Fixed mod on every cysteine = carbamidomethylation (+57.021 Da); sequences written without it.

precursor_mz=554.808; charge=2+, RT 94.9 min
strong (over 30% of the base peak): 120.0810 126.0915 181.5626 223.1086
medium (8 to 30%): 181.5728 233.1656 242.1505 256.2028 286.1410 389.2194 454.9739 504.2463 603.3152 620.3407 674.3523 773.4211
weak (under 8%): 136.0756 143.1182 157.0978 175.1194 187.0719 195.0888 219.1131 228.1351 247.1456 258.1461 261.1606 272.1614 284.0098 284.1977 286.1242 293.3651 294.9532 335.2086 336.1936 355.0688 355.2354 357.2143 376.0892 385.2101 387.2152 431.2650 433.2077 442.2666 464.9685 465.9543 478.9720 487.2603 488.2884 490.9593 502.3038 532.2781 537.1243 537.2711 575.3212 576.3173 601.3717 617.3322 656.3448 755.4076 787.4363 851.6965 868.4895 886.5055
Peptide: VGEVFAK[Acetyl]LFG, 0.99
Modifications: acetylation on K7
Chemical formula: C54H81N11O14
Theoretical neutral mass: 1107.5964 Da
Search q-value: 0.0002
Protein match: ATP-dependent (S)-NAD(P)H-hydrate dehydratase (NNR2, P36059)
Location: 328-337
Peak identities: F immonium at 120.08; K(ac)-NH3 immonium at 126.09; K(ac) immonium at 143.12; b2 at 157.10; GE internal at 187.07; FA internal at 219.11; y2 at 223.11; LF-CO internal at 233.17; AK[Acetyl] internal at 242.15; VF internal at 247.15; K[Acetyl]L-CO internal at 256.20; a3 at 258.15; LF internal at 261.16; K[Acetyl]L internal at 284.20; b3 at 286.14; y3 at 336.19; AK[Acetyl]L internal at 355.24; a4 at 357.21; b4 at 385.21; b7(2+) at 387.22; FAK[Acetyl] internal at 389.22; K[Acetyl]LF internal at 431.27; GEVF internal at 433.21; y4-H2O at 488.29; FAK[Acetyl]L internal at 502.30; b5 at 532.28; a6 at 575.32; b6 at 603.32; b7-H2O at 755.41; b7 at 773.42; b8-H2O at 868.49; b8 at 886.51

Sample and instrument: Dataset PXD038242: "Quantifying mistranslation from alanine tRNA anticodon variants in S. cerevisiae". This sample is of Saccharomyces cerevisiae origin. Bead-beating lysis, reduction/alkylation, LysC digestion (or Sulfo-NHS acetylation plus trypsin for Lys variants), C18 stage-tip desalting; C18 nanoLC 95-min gradient, Orbitrap Eclipse data-dependent HCD MS/MS. Conditions of this sample: material: cells; medium: medium lacking leucine and uracil. Enzyme used for proteolysis: trypsin. The mass spectrometer used was Orbitrap Eclipse, with HCD as the fragmentation method.